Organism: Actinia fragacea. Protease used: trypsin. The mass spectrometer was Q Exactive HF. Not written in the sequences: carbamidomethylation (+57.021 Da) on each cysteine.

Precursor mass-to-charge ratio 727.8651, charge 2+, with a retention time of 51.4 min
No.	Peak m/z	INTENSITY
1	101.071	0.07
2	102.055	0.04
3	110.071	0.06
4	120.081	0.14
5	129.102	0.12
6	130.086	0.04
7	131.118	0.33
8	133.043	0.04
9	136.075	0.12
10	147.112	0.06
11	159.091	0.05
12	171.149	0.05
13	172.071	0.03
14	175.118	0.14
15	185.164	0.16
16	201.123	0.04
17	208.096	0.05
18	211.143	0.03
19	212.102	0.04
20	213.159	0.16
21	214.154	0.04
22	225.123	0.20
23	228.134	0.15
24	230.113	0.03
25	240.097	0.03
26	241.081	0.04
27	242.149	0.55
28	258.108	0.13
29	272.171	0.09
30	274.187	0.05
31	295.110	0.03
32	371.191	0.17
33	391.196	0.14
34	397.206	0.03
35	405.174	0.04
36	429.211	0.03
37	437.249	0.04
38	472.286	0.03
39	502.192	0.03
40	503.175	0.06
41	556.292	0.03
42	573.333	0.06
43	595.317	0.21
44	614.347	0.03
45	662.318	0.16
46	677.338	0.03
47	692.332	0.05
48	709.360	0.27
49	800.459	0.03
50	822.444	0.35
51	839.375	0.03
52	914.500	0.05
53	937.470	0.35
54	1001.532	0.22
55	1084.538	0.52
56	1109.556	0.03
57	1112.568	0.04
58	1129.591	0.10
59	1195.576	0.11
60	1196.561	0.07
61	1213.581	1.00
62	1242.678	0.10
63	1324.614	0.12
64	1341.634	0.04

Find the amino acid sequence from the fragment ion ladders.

At charge 2+, a precursor m/z of 727.8651 gives a neutral mass of 1453.716 Da.

Series: y; read from: C-terminus; start: water plus a proton (19.018):
y1 175.118: +156.100 = R
y2 274.187: +99.069 = V
y3 437.249: +163.062 = Y
y5 595.317: +158.068 = perhaps A + S, or G + T (order unknown)
y6 709.360: +114.043 = N
y7 822.444: +113.084 = L/I
y8 937.470: +115.026 = D
y9 1084.538: +147.068 = F
y10 1213.581: +129.043 = E
y11 1341.634: +128.053 = Q
MH+ exceeds the last y ion by 113.09, corresponding to L/I

b series from the N-terminal end, starting value H+ (1.007):
b2 242.149: +241.142 = perhaps L/I + Q (order unknown)
b3 371.191: +129.042 = E

Partial sequence: LQEFDLN[158.068]YVR. Each L may be isoleucine.

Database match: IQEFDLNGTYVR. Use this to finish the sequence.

158.068 = GT (calculated 158.069)
The peptide's calculated mass is 1453.720 Da.

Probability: 99%
Fragment assignments:
101.071	imm(Q)
102.055	imm(E)
120.081	imm(F)
136.075	imm(Y)
172.071	int. NG
175.118	y1
214.154	a2
225.123	b2-NH3
228.134	int. LN
230.113	int. QE-CO
240.097	int. QE-H2O
242.149	b2
258.108	int. QE
274.187	y2
371.191	b3
405.174	int. QEF
437.249	y3
595.317	y5
662.318	y11-H2O^2+
692.332	y6-NH3
709.360	y6
822.444	y7
937.470	y8
1084.538	y9
1195.576	y10-H2O
1196.561	y10-NH3
1213.581	y10
1324.614	y11-NH3
1341.634	y11